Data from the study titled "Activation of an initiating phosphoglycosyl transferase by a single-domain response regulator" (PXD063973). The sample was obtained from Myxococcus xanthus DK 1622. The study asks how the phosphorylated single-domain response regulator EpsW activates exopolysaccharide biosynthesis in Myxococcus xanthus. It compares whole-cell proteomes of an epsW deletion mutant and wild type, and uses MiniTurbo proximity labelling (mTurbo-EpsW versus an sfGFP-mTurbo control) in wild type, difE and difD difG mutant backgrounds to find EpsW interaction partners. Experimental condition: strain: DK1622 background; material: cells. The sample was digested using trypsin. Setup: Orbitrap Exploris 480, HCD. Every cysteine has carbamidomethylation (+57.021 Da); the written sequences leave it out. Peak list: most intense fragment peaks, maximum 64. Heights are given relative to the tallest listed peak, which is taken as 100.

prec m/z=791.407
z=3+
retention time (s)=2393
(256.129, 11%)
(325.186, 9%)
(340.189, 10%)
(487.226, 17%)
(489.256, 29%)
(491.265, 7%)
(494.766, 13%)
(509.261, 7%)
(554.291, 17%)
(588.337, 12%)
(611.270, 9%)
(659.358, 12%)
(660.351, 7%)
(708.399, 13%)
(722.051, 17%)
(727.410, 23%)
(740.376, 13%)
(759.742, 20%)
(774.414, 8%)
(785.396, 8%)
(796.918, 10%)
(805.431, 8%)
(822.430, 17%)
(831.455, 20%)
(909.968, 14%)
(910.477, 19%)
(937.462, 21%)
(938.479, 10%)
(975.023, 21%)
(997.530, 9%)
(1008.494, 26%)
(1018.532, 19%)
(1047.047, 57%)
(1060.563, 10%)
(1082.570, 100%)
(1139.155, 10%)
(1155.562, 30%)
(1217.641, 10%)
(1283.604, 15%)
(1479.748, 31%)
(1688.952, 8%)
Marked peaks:
m/z 1479.748: y12
m/z 1155.562: y9
m/z 489.256: y3
m/z 1008.494: y8
m/z 937.462: y7
m/z 910.477: y15++ M+1
m/z 822.430: y6
m/z 554.291: b6
m/z 1283.604: y10
m/z 909.968: y15++
m/z 740.376: y12++
m/z 659.358: y5
m/z 588.337: y4
m/z 256.129: internal-PAS
m/z 796.918: y13++
m/z 1217.641: b12
m/z 340.189: internal-LPE
m/z 325.186: internal-PVQ
m/z 785.396: prec-H2O+++
Putative IDs: {"GQPASLPELPVQFADYAVWQR": "secure, 99%"}
Modifications: none
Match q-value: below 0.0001
Protein: Non-ribosomal peptide synthetase/polyketide synthase (MXAN_3779, Q1D5W2)
Location: 12058-12078
Species: Myxococcus xanthus